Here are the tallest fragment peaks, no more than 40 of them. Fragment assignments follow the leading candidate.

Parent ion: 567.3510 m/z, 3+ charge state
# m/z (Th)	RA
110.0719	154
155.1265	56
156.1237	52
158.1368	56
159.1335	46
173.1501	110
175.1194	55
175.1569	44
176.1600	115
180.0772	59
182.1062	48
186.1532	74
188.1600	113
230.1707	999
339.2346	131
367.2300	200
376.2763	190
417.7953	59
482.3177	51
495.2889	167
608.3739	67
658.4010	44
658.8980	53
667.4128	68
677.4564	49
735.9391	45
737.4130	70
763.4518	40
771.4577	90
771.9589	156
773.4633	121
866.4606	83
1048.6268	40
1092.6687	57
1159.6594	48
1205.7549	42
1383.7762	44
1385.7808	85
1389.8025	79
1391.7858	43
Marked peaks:
  376.2763 y1 +K[+229.1629]
  417.7953 y3^2+ +TK[+229.1629]
  482.3177 y4^2+ +E
  1092.6687 y5 +E
  1205.7549 y6 +L
  667.4128 y7^2+ +Q
  367.2300 b1 +[+229.1629]-H
  495.2889 b2 +Q
  608.3739 b3 +L
  737.4130 b4 +E
  866.4606 b5 +E
  658.4010 y7-H2O^2+
  658.8980 y7-NH3^2+
  339.2346 a1
  110.0719 immonium H
  230.1707 cleaved tag
Proposed peptides:
1. [+229.1629]-HQLEETK[+229.1629]K[+229.1629] - very high
Molecular formula: C67[13C]12H133N16[15N]3O21
Calculated mass: 1699.0237 Da
Error: +4.4 ppm
Share of listed intensity explained: 59%
Cleavages seen: 6 of 7
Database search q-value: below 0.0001
Protein match: Oxysterol-binding protein 1 (Osbp, Q3B7Z2)
Protein's organism: Mus musculus
Residues whose order the peaks leave open: T6-K7

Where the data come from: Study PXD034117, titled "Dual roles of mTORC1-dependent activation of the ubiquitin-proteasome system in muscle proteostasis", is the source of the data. organism=Mus musculus. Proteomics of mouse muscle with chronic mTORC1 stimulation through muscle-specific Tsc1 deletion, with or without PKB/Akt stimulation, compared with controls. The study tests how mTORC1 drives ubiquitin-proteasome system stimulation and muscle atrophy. Experimental condition: material: skeletal muscle. The digesting enzyme was trypsin. For these measurements the instrument was Q Exactive HF.